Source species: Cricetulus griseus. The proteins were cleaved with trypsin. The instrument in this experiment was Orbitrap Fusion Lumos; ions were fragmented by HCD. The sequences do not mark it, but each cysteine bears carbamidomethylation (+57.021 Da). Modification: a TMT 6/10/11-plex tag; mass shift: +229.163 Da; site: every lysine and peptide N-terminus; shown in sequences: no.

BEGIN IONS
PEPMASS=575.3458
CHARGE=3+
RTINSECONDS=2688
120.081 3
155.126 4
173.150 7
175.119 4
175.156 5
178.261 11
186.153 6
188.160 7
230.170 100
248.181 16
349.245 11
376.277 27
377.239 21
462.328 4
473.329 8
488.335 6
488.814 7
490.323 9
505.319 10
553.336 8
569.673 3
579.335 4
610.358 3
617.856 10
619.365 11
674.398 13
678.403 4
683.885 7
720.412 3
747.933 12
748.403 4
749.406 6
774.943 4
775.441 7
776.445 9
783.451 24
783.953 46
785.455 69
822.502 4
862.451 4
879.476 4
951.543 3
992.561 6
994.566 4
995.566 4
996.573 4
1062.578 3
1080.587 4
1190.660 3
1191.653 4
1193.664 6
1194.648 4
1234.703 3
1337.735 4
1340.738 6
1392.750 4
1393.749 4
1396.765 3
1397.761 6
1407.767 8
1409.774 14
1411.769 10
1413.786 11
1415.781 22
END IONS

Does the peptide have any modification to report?
None to report.

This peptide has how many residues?
The peptide has 8 residues.

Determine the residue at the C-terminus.
Lysine, written K.

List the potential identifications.
FIEENKEK - confident, 99%

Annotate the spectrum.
[(120.081, "imm. F"), (230.170, "intact tag"), (349.245, "a1"), (376.277, "y1"), (377.239, "b1"), (462.328, "a2"), (488.814, "y4^2"), (490.323, "b2"), (505.319, "y2"), (553.336, "y5^2"), (569.673, "precursor-NH3^3"), (610.358, "b6^2"), (617.856, "y6^2"), (619.365, "b3"), (674.398, "y7^2"), (720.412, "a4"), (748.403, "b4"), (862.451, "b5"), (1234.703, "y6")]

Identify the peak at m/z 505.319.
m/z 505.319, ion y2, the last 2 residues (EK), charge 1+.

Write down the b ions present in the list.
b1, b2, b3, b4, b5 and b6.